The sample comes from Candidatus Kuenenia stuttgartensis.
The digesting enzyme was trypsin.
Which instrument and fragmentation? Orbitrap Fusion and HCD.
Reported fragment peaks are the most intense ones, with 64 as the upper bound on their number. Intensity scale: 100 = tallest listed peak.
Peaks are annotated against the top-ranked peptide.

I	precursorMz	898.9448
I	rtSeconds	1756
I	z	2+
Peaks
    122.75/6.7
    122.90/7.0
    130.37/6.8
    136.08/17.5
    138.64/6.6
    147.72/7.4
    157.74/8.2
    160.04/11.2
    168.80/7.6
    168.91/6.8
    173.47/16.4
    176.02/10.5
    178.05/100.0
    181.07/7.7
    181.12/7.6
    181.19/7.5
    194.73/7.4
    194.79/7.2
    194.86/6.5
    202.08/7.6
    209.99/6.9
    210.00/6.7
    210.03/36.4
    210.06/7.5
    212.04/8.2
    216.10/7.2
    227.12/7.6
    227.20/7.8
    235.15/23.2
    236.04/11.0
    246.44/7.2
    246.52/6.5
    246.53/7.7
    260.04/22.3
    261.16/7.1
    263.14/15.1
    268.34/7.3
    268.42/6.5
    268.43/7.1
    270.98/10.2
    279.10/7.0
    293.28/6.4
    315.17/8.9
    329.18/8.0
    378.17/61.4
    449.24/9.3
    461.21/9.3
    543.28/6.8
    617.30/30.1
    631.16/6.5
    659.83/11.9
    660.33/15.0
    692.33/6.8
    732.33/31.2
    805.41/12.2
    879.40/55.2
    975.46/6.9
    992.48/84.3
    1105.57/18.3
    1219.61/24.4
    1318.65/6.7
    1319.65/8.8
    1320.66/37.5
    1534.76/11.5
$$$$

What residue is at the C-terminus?
Lysine (K).

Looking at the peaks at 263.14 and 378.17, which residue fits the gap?
Peak-to-peak difference 115.03; matches aspartate (D), residue mass 115.03.

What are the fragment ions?
y2 +NK (261.16); y6 (617.30); y7 +D (732.33); y8 +F (879.40); y9 +L (992.48); y10 +I (1105.57); y11 +N (1219.61); y12 +T (1320.66); y14 +DV (1534.76); b2 +VY (263.14); b3 +D (378.17); b6 +VTN (692.33); b7 +I (805.41); y3-NH3 (315.17); y9-NH3 (975.46); a2 (235.15); int. TN (216.10); int. YD (279.10); int. TNI (329.18); immonium Y (136.08)

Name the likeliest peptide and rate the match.
VYDVTNILFDGNNANK [confident]

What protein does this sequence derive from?
DUF4912 domain-containing protein (kustc1176, Q1PXG0, Kuenenia stuttgartiensis), residues 141 to 156; the same sequence is also encoded elsewhere (other genes: 1).